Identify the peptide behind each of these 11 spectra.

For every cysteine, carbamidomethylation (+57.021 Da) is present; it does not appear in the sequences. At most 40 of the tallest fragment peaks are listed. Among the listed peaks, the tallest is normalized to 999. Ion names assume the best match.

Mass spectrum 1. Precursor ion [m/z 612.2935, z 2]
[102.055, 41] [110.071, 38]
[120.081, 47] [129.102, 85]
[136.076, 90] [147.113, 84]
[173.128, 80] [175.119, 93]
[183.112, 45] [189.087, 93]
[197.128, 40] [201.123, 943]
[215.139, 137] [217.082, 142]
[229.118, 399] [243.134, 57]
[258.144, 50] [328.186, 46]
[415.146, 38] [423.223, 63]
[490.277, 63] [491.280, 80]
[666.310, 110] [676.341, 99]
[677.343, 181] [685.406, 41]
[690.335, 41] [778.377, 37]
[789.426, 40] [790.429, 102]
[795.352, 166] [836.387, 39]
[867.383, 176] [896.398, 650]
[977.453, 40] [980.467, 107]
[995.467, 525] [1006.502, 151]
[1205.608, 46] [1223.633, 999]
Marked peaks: imm E = 102.055, imm F = 120.081, y1-18 = 129.102, y1 = 147.113, a2 = 201.123, b2 = 229.118, y2-18 = 258.144, b3 = 328.186, y3 = 423.223, y5 = 666.310, y6 = 795.352, y7 = 896.398, y8-18 = 977.453, y8 = 995.467
Possible peptides:
- DIVTENEFEK | 99%
Mods: none | Chemical formula: C53H82N12O21 | Precursor mass error: +0.6 ppm | Order not shown by the fragments: D1-I2, N6-E7, F8-E9

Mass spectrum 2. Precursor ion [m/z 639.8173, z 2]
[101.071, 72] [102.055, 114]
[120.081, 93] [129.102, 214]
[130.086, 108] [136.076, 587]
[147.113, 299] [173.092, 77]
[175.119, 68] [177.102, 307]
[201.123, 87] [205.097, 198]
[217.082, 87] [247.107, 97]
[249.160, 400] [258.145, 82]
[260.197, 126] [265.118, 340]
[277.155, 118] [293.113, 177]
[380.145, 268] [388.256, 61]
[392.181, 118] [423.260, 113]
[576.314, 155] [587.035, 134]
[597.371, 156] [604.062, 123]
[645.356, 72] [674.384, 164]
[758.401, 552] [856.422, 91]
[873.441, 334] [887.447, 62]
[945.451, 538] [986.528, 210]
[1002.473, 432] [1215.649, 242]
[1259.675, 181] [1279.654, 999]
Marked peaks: imm Q = 101.071, a1 = 102.055, y1-18 = 129.102, y1-17 = 130.086, imm Y = 136.076, y1 = 147.113, y2-17 = 258.145, a2 = 265.118, b2 = 293.113, y3 = 388.256, y5 = 645.356, y7-17 = 856.422, y7 = 873.441, y8 = 986.528
Possible peptides:
- EYLNNEQLQK | 85%
Mods: none | Chemical formula: C55H87N15O20 | Precursor mass error: -4.0 ppm | Order not shown by the fragments: E1-Y2, E6-Q7, L8-Q9

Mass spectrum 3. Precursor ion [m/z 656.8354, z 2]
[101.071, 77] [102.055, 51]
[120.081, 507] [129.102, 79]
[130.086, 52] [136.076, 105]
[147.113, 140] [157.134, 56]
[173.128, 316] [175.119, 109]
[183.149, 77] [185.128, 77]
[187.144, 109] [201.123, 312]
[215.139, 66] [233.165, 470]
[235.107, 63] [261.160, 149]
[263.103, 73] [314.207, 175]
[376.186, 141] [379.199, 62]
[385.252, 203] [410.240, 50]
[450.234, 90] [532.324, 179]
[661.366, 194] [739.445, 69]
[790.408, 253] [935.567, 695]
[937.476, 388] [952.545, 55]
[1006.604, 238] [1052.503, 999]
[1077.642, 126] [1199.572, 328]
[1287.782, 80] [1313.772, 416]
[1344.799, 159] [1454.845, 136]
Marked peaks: imm E = 102.055, imm F = 120.081, y1 = 175.119, a2 = 233.165, FD-28 internal = 235.107, b2 = 261.160, FD internal = 263.103, b3 = 376.186, y3 = 385.252, y4 = 532.324, y5 = 661.366, y6 = 790.408, y7 = 937.476, y8 = 1052.503, y9 = 1199.572
Possible peptides:
- IFDFEEFPLR | 99%
Mods: none | Chemical formula: C64H89N13O17 | Precursor mass error: +4.8 ppm | Order not shown by the fragments: P8-L9

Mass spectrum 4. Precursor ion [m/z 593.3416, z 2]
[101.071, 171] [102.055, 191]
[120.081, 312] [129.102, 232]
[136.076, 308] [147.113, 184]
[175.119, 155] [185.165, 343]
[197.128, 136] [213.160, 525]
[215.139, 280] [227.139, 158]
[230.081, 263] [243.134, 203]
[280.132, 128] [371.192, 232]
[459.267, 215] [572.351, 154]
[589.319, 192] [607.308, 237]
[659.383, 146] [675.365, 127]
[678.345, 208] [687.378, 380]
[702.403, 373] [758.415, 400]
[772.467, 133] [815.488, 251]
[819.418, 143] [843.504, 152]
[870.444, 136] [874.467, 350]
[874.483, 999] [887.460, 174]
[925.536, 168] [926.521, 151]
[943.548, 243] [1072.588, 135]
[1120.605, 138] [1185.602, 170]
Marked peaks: imm Q = 101.071, imm E = 102.055, y1-18 = 129.102, y1 = 147.113, a2 = 215.139, b2 = 243.134, b3 = 371.192, y5 = 589.319, y6 = 702.403, y7 = 815.488, y8-18 = 925.536, y8-17 = 926.521, y8 = 943.548, y9 = 1072.588
Possible peptides:
- IEQILLDDVK | 99%
Mods: none | Chemical formula: C53H92N12O18 | Precursor mass error: +2.9 ppm | Order not shown by the fragments: L6-V9

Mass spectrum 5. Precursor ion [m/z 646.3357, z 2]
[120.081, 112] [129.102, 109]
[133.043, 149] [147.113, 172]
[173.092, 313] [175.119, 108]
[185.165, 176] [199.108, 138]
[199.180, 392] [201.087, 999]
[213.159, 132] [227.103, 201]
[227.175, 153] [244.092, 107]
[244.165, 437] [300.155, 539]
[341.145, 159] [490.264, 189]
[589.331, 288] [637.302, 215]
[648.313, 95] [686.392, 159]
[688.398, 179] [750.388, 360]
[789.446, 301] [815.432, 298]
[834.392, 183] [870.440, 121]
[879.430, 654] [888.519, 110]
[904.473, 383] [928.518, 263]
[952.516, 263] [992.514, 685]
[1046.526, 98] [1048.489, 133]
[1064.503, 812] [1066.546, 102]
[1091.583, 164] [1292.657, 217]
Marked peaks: y1-18 = 129.102, y1 = 147.113, a2 = 173.092, VL-28 internal = 185.165, b2 = 201.087, VL internal = 213.159, y2 = 244.165, b3 = 300.155, y4 = 490.264, y5 = 637.302, y6-64 = 686.392, y6 = 750.388, y7-64 = 815.432, y7 = 879.430, y8-64 = 928.518, y8 = 992.514, y9 = 1091.583
Possible peptides:
- AEVLELM(ox)M(ox)VPK | 99%
Mods: oxidation on M7 and oxidation on M8 | Chemical formula: C56H98N12O18S2 | Precursor mass error: +0.4 ppm | Order not shown by the fragments: A1-E2, M8-V9

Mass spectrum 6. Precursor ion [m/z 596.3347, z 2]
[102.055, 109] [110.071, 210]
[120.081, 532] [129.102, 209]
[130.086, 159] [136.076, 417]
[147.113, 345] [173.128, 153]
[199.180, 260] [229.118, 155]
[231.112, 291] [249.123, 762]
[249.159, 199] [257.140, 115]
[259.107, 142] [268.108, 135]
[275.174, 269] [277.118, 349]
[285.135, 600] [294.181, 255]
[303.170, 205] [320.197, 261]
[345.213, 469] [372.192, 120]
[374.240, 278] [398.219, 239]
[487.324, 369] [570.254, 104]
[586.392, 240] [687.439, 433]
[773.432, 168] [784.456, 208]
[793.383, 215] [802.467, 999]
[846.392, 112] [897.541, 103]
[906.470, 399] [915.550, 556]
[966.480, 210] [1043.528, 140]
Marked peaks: a1 = 102.055, imm F = 120.081, y1-18 = 129.102, y1-17 = 130.086, y1 = 147.113, LD internal = 229.118, a2 = 249.123, b2-18 = 259.107, b2 = 277.118, b3-18 = 372.192, y3 = 374.240, y4 = 487.324, y5 = 586.392, y6 = 687.439, y7-18 = 784.456, y7 = 802.467, y8-18 = 897.541, y8 = 915.550
Possible peptides:
- EFLDTVINLK | 99%
Mods: none | Chemical formula: C55H90N12O17 | Precursor mass error: +0.1 ppm | Order not shown by the fragments: E1-F2, N8-L9

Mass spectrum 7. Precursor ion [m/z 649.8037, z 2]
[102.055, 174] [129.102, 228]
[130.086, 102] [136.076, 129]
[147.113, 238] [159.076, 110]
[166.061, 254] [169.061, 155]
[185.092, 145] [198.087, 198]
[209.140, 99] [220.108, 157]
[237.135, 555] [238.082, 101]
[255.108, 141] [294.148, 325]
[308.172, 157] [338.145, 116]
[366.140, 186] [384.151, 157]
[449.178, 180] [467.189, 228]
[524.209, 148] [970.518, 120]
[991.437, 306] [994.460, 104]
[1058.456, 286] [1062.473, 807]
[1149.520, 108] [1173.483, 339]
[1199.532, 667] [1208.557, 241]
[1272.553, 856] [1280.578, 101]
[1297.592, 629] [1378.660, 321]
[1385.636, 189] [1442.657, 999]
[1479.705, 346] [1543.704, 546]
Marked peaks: imm E = 102.055, y1-18 = 129.102, y1-17 = 130.086, y1 = 147.113, a2 = 209.140, b2 = 237.135, b3 = 308.172, y8 = 991.437, y9 = 1062.473, y10 = 1199.532
Possible peptides:
- VHAGEWDEVEK | 90%
Mods: none | Chemical formula: C57H83N15O20 | Precursor mass error: -0.8 ppm | Order not shown by the fragments: G4-E10

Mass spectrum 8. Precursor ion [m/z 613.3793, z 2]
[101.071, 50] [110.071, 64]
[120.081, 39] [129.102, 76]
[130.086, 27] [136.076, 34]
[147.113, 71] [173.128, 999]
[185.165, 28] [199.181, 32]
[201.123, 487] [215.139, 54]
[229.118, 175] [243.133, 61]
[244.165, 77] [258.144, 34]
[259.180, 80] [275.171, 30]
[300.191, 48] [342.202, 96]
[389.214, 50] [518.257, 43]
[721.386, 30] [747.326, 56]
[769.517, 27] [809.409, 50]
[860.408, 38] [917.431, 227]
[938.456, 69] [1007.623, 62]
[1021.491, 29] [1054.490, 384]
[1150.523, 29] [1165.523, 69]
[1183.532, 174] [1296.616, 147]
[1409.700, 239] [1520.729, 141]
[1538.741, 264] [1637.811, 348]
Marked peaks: imm Q = 101.071, y1-18 = 129.102, y1-17 = 130.086, y1 = 147.113, a2 = 173.128, b2 = 201.123, y2 = 244.165, VLS internal = 300.191, y7 = 769.517, y9-18 = 1007.623
Possible peptides:
- TVQQVLSLIPK | 90%
Mods: none | Chemical formula: C56H100N14O16 | Precursor mass error: -0.1 ppm | Order not shown by the fragments: T1-V2, V5-I9

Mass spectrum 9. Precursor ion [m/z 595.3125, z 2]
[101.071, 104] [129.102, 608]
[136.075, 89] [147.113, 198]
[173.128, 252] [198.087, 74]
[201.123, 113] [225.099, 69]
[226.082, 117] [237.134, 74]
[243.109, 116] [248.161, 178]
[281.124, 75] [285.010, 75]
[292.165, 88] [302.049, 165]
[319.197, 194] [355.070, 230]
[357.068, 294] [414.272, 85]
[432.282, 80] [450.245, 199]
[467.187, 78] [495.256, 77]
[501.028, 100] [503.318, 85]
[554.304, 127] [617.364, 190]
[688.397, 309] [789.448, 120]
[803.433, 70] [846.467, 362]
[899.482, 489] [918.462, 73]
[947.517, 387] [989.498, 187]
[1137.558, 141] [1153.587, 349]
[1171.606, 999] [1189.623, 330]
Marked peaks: imm Q = 101.071, y1-18 = 129.102, y1 = 147.113, a2 = 173.128, b2 = 201.123, y9^2+ = 495.256, y7 = 803.433, y8 = 918.462, y9 = 989.498, precursor = 1189.623
Possible peptides:
- SIADADVSQRK | 90%
Mods: none | Chemical formula: C48H84N16O19 | Precursor mass error: +0.5 ppm | Order not shown by the fragments: S1-I2, A5-R10

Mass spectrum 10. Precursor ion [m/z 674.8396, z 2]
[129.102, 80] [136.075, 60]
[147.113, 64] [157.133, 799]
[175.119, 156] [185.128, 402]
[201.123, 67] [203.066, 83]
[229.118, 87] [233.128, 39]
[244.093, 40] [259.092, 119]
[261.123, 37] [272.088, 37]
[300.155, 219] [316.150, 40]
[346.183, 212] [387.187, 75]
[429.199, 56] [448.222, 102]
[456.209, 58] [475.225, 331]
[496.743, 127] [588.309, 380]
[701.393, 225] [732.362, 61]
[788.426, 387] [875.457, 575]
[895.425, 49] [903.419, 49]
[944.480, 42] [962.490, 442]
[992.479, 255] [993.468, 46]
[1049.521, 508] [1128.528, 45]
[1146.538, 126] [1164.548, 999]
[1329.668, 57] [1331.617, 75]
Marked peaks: a2 = 157.133, y1 = 175.119, b2 = 185.128, SL internal = 201.123, DS internal = 203.066, LD internal = 229.118, b3 = 300.155, LDS internal = 316.150, y3 = 346.183, b4 = 387.187, b5-18 = 456.209, y4 = 475.225, y5 = 588.309, y6 = 701.393, y7 = 788.426, y8 = 875.457, y9-18 = 944.480, y9 = 962.490, y10 = 1049.521, y11-18 = 1146.538, y11 = 1164.548
Possible peptides:
- ALDSSSSLIEGNR | 99%
Mods: none | Chemical formula: C54H93N17O23 | Precursor mass error: +1.2 ppm | Order not shown by the fragments: A1-L2, G11-N12

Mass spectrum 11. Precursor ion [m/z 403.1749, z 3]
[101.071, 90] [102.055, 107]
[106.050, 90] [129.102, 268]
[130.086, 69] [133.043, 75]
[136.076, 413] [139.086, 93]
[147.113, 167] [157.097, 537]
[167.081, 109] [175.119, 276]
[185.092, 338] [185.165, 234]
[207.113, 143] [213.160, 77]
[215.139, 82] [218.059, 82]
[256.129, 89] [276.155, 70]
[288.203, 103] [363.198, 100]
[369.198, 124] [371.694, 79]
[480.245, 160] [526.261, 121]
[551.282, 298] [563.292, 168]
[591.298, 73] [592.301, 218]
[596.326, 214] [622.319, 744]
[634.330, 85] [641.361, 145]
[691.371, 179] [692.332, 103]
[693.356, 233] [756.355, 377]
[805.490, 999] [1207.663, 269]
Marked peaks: imm C(cam) = 133.043, imm Y = 136.076, y1 = 175.119, b2 = 218.059, y3 = 369.198, y6 = 596.326, y7 = 756.355
Possible peptides:
- GCAYCGGLGHR | 99%
Mods: only the fixed ones | Chemical formula: C48H74N18O15S2 | Precursor mass error: +0.5 ppm | Order not shown by the fragments: G1-C2, A3-Y4, G6-L8, G9-H10

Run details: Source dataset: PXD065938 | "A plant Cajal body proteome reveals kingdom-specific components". The sample under study is from Nicotiana benthamiana. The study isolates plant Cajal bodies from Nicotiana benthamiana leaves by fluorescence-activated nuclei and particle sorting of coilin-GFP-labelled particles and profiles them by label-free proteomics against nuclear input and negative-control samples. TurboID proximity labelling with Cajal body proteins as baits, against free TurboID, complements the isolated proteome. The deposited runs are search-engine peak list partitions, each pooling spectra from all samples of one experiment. Formaldehyde-fixed leaves; FANS then FAPS of CoilinA-GFP particles, ultracentrifugation; or TurboID biotin labelling with streptavidin enrichment. SDS-PAGE in-gel digestion, C18 StageTips; nanoLC-MS/MS on Exploris 480 (top20 HCD) or Q Exactive HF (top7). Digestion enzyme: trypsin. These are deconvoluted peaks, so an ion of higher charge, the precursor included, can appear at its 1+ m/z.